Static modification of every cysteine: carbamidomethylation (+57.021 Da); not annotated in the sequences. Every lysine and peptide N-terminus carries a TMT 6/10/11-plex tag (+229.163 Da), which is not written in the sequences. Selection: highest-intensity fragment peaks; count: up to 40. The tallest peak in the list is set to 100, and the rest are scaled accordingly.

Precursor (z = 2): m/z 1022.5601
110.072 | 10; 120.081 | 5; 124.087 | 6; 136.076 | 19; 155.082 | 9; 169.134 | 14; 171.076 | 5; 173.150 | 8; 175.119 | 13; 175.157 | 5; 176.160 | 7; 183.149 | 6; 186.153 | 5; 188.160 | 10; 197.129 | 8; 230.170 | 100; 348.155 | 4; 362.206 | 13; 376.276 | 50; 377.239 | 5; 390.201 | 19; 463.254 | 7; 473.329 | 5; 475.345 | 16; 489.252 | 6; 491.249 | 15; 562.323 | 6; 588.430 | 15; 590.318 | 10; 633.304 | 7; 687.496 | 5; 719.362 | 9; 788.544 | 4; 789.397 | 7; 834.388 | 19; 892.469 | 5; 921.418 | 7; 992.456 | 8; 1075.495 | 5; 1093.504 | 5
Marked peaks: 376.276 is y1 +K; 475.345 is y2 +V; 588.430 is y3 +L; 687.496 is y4 +V; 788.544 is y5 +T; 390.201 is b1 +C; 491.249 is b2 +T; 590.318 is b3 +V; 719.362 is b4 +E; 834.388 is b5 +D; 921.418 is b6 +S; 992.456 is b7 +A; 1093.504 is b8 +T; 1075.495 is b8-H2O; 362.206 is a1; 463.254 is a2; 562.323 is a3; 136.076 is imm(Y); 230.170 is intact tag
Likeliest peptide: CTVEDSATYTVLVK [99%]
Calculated monoisotopic mass: 2043.0964 Da; Intensity explained: 69%; From protein: Myomesin-3 (Myom3, A2ABU4); Residues: 220-233; Species: Mus musculus; Observed mass: 2043.106 Da

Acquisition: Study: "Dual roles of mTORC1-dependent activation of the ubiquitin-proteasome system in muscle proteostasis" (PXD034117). Organism(s): Mus musculus. Recorded for this sample: material: skeletal muscle. The sample was digested using trypsin. Acquisition was done on Q Exactive HF.